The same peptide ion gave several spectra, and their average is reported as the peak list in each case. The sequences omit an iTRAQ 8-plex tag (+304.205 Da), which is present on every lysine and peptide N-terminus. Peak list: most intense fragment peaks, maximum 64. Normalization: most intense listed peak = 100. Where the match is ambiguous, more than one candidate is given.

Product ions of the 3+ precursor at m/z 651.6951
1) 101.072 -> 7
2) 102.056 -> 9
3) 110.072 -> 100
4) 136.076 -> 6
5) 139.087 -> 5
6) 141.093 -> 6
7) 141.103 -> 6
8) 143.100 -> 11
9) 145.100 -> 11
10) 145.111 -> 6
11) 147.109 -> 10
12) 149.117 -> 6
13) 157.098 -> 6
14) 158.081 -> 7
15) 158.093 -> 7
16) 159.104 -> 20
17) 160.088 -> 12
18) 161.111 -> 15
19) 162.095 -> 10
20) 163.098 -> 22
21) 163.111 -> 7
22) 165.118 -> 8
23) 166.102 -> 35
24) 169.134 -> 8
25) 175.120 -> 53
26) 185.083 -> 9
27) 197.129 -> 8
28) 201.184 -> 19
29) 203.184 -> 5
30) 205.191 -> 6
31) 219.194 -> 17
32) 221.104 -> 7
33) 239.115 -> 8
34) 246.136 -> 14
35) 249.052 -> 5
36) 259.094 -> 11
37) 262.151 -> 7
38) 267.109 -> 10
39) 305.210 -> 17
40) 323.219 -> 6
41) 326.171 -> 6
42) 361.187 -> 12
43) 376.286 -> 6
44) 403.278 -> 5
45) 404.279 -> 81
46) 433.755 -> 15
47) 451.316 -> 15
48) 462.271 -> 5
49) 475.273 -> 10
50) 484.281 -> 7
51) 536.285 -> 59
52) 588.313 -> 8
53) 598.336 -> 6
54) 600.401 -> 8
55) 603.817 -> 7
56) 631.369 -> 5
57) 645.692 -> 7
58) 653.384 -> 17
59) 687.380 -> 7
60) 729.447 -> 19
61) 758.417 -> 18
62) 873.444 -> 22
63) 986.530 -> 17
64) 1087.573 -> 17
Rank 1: VPVEHTLDAVNIADR
Reliability: 99%
Matched intensity: 54%; Bonds covered: 11 of 14; Protein match: Protease 3 (ptrA, P05458); Location: 422-436; Organism: Escherichia coli; Order not shown by the fragments: P2-V3, N11-I12, A13-D14
Marked peaks: 102.056 E immonium, 110.072 H immonium, 158.093 y1-NH3, 169.134 internal PV-CO, 175.120 y1, 197.129 internal PV, 221.104 internal HT-H2O, 239.115 internal HT, 267.109 internal EH, 305.210 tag ion, 326.171 internal PVE, 361.187 y3, 376.286 a1, 404.279 b1, 433.755 b5^2, 475.273 b6-H2O^2, 484.281 b6^2, 588.313 y5, 598.336 b8^2, 600.401 b3, 603.817 y11-H2O^2, 645.692 parent-H2O^3, 687.380 y6, 729.447 b4, 758.417 y7, 873.444 y8, 986.530 y9, 1087.573 y10

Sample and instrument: This one is from Escherichia coli. Fragmented by HCD.